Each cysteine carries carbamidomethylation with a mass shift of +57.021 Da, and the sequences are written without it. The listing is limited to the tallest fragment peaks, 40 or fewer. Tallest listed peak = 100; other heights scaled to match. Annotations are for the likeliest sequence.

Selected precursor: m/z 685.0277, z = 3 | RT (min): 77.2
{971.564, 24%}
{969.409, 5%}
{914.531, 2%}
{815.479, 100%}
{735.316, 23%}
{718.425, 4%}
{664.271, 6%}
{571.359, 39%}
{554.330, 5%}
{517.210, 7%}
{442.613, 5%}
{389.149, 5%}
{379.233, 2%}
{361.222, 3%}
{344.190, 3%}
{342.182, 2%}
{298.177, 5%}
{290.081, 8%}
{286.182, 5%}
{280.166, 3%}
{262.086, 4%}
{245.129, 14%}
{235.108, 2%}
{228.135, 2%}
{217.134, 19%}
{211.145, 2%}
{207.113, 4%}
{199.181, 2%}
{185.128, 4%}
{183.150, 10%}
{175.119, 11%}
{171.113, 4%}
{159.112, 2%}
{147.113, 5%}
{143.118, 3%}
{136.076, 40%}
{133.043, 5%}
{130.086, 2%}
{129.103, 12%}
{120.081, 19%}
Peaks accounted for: 175.119 [y1] | 361.222 [y3] | 571.359 [y5] | 286.182 [y5²⁺] | 718.425 [y6] | 815.479 [y7] | 914.531 [y8] | 971.564 [y9] | 290.081 [b2] | 389.149 [b3] | 517.210 [b4] | 664.271 [b5] | 735.316 [b6] | 969.409 [b8] | 344.190 [y3-NH3] | 554.330 [y5-NH3] | 133.043 [a1] | 262.086 [a2] | 143.118 [int. IG-CO] | 171.113 [int. IG] | 183.150 [int. PI-CO] | 185.128 [int. AI] | 207.113 [int. AY-CO] | 211.145 [int. PI] | 217.134 [int. PF-CO] | 228.135 [int. VQ] | 235.108 [int. AY] | 245.129 [int. PF] | 280.166 [int. PIS-H2O] | 298.177 [int. PIS] | 342.182 [int. PFP] | 120.081 [F immonium] | 136.076 [Y immonium]
Peptide: CEVQFAYAIGVPFPISVR 0.99
Mods: only the fixed ones
Error: +5.4 ppm
Intensity explained: 93%
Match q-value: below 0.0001
Source protein: S-adenosylmethionine synthase (metK, A0A0B7GQP7)
Protein positions: 302-319
Measured neutral mass: 2052.061 Da

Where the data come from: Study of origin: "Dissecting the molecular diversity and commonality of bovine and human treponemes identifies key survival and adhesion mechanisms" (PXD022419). Proteolysis was carried out with trypsin. Instrument for these spectra: Q Exactive.